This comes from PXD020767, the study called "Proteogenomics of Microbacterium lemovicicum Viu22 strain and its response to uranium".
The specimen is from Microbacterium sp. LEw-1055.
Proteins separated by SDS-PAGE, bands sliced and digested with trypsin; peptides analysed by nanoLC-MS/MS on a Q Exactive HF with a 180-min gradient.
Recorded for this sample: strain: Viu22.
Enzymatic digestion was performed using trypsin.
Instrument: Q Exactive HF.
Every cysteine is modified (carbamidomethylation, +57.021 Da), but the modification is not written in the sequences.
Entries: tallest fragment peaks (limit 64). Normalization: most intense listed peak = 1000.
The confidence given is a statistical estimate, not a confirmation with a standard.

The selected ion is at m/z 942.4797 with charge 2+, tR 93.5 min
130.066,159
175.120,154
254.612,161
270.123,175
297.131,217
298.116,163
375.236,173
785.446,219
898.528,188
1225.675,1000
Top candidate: QWQTDPTELPAEIISR (prob. 90%)
PTMs: none
Explained intensity: 81%
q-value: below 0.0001
Measured neutral mass: 1882.945 Da
Annotation: y11+ at 1225.675; y7+ at 785.446; b2-H2O+ at 297.131; y8+ at 898.528; y3+ at 375.236; b2-NH3+ at 298.116; y1+ at 175.120